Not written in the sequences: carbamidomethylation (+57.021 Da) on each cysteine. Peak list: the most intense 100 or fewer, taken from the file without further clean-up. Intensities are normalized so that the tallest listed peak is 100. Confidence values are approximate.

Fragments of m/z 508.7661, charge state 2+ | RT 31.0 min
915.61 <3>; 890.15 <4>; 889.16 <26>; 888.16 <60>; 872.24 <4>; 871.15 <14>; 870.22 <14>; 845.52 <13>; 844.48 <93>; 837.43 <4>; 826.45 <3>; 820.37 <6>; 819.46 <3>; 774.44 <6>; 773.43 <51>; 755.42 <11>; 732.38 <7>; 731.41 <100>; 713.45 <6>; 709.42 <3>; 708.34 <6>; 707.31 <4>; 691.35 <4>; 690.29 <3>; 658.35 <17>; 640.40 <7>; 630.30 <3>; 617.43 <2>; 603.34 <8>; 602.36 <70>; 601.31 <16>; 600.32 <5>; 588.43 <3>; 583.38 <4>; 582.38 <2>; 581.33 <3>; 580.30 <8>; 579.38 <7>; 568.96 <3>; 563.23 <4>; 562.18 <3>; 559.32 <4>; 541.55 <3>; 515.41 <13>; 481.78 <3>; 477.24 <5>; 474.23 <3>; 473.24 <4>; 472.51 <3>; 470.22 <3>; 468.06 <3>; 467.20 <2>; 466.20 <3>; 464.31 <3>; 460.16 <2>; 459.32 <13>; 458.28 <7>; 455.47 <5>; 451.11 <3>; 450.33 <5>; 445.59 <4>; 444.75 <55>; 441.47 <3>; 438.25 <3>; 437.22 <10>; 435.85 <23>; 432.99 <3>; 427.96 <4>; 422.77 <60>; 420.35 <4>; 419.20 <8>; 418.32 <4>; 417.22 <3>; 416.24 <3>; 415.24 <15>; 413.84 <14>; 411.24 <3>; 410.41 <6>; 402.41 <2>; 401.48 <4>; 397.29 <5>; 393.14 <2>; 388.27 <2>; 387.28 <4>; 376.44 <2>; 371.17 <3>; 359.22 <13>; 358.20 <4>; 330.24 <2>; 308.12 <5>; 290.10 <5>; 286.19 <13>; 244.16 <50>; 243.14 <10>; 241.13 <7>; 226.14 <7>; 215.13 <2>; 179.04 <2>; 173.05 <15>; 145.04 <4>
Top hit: TAIESGVDPK, probability 99%
Modified residues: none; Calculated monoisotopic mass: 1015.5186 Da; Cleavages seen: 7 of 9; Protein: Serine protease, subtilase family active site (mhp287, Q601B5); Position in protein: 402-411; Observed mass: 1015.518 Da; Residues the ladder does not order: T1-A2, P9-K10
Marked peaks: 145.04 a2, 173.05 b2, 226.14 y2-18, 244.16 y2, 286.19 b3, 359.22 y3, 387.28 a4, 397.29 b4-18, 413.84 y8-18^2, 415.24 b4, 416.24 b4 13C, 422.77 y8^2, 458.28 y4, 515.41 y5, 559.32 b6, 602.36 y6, 603.34 y6 13C, 640.40 b7-18, 658.35 b7, 731.41 y7, 732.38 y7 13C, 755.42 b8-18, 773.43 b8, 774.44 b8 13C, 826.45 y8-18, 844.48 y8, 845.52 y8 13C

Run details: Organisms in this study: Mesomycoplasma hyopneumoniae 232 and Mycoplasma feriruminatoris. Recorded for this sample: strain: 232; material: cells; medium: Hayflick medium without glucose with 0.5% sodium pyruvate; time: 48 h growth. Digested with trypsin. Instrument: LTQ Orbitrap Velos; fragmentation: CID. Fragment masses are of low resolution, good to about 0.5 m/z.